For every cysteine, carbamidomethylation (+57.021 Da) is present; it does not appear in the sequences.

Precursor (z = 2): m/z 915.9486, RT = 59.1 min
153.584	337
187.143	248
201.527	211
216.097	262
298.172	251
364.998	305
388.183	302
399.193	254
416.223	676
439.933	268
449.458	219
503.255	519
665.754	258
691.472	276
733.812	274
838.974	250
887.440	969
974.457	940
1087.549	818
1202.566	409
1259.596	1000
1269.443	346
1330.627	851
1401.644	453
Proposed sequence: LTTNAAGDLSPTWSPSGR (confidence 90%)
Elemental formula: C78H123N23O28 | Monoisotopic mass: 1829.8908 Da | Explained intensity: 70% | From protein: Protein TolB (tolB, A0A0K2GGW8) | Position in protein: 293-310
Peaks accounted for:
mz,ion
187.143,a2+
216.097,internal TN
298.172,b3-H2O+
388.183,internal TTNA
399.193,y4-NH3+
416.223,y4+
503.255,y5+
887.440,y8+
974.457,y9+
1087.549,y10+
1202.566,y11+
1259.596,y12+
1330.627,y13+

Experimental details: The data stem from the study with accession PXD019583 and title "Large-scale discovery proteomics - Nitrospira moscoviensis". The sample analysed here came from Nitrospira moscoviensis. Sample conditions: run type: fraction series; strain: M-1; genome: NZ_CP011801.1; material: cells; medium: NOB mineral salts medium with nitrite; setting: membrane bioreactor, steady state; extract: soluble protein fraction, high pH reversed-phase fractionated; fraction: high pH fraction 5. For digestion, trypsin was used. The mass spectrometer was Q Exactive.